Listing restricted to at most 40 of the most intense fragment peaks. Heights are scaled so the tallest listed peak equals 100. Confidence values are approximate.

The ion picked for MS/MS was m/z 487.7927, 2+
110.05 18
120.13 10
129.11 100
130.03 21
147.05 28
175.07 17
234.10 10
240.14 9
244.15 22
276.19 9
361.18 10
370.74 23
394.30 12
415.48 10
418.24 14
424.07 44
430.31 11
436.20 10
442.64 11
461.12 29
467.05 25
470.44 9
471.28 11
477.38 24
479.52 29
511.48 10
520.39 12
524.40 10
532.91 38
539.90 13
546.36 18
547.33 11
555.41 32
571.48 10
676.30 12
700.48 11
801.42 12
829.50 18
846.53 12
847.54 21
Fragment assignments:
147.05: y1
244.15: y2
571.48: y5
846.53: y7
424.07: y7 2+
276.19: b2
129.11: y1-H2O
829.50: y7-NH3
120.13: imm F
Leading candidate: KFQAQKPK (confidence 0.99)
Mass error: -0.1 ppm; Explained intensity: 33%; Cleavages seen: 5 of 7; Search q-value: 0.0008; Species: Mus musculus

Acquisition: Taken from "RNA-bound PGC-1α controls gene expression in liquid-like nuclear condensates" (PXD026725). The sample was sourced from Mus musculus. The digest was prepared with trypsin. Fragment masses are of low resolution, good to about 0.5 m/z.